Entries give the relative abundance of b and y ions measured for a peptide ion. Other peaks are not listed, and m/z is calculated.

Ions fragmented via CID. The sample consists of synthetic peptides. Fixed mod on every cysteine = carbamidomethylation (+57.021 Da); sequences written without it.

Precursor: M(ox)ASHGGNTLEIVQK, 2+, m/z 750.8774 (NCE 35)
219.080 30 b2
275.171 140 y2
306.112 40 b3
374.240 270 y3
386.656 20 b8(2+)
415.753 60 y7(2+)
443.171 180 b4
487.324 380 y4
500.192 80 b5
507.719 360 b10(2+)
557.214 60 b6
564.261 260 b11(2+)
598.325 599 y11(2+)
613.795 90 b12(2+)
616.366 210 y5
641.841 490 y12(2+)
671.257 100 b7
677.360 80 y13(2+)
677.825 30 b13(2+)
729.451 150 y6
772.304 90 b8
830.498 120 y7
885.388 180 b9
944.541 70 y8
1001.563 290 y9
1014.431 799 b10
1058.584 999 y10
1127.515 619 b11
1195.643 260 y11
1226.583 719 b12
1282.675 100 y12
1353.712 10 y13
1354.642 210 b13

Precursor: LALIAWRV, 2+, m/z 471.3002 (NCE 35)
185.128 260 b2
274.187 130 y2
298.213 380 b3
379.240 360 y6(2+)
411.297 509 b4
412.761 959 b7(2+)
414.758 50 y7(2+)
460.267 539 y3
482.334 250 b5
531.304 999 y4
644.388 470 y5
668.413 80 b6
757.472 509 y6
824.514 130 b7
828.509 40 y7

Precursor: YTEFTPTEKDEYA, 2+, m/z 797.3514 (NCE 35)
253.118 70 y2
265.118 30 b2
377.666 40 y6(2+)
382.161 10 y3
394.161 50 b3
476.717 40 y8(2+)
497.188 20 y4
541.229 110 b4
549.261 10 b9(2+)
606.775 170 b10(2+)
625.283 140 y5
642.277 220 b5
665.296 50 y11(2+)
671.296 250 b11(2+)
715.820 20 y12(2+)
739.330 509 b6
752.828 619 b12(2+)
754.325 60 y6
855.373 30 y7
952.426 999 y8
969.420 50 b8
1053.474 290 y9
1097.515 30 b9
1200.542 110 y10
1212.542 60 b10
1329.584 80 y11
1341.584 400 b11

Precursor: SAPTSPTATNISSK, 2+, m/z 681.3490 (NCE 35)
321.177 20 y3
444.209 30 b5
602.314 999 y12(2+)
649.352 10 y6
918.489 170 y9
1005.521 30 y10
1041.521 10 b11
1203.622 10 y12